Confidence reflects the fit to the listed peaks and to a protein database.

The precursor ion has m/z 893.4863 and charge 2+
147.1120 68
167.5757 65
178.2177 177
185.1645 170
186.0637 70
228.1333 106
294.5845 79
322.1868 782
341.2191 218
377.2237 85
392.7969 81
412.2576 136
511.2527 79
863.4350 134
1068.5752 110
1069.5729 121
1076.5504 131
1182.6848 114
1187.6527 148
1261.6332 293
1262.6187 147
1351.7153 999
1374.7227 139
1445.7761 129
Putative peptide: IVQALNANVWSNVVMK
Match confidence: fairly confident
PTMs: none | Mass error: -1.5 ppm | Matched intensity: 33% | Protein: Alpha- and gamma-adaptin-binding protein p34 (AAGAB, Q6PD74) | Protein positions: 162-177 | Organism: Homo sapiens | Precursor neutral mass: 1784.958 Da
Annotation: [(147.1120, "y1 +K"), (377.2237, "y3 +VM"), (863.4350, "y7"), (1076.5504, "y9 +NV"), (1261.6332, "y11 +NA"), (1374.7227, "y12 +L"), (1445.7761, "y13 +A"), (341.2191, "b3 +IVQ"), (412.2576, "b4 +A"), (185.1645, "a2")]

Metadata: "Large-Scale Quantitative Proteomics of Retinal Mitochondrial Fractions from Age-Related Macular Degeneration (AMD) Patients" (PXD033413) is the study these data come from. The sample comes from Homo sapiens. Conditions of this sample: material: retinal pigment epithelium, organelle-enriched fraction; clinical group: no AMD (Minnesota Grading System stage 1). Digestion protease: trypsin. The mass spectrometer used for acquisition was Orbitrap Fusion Lumos.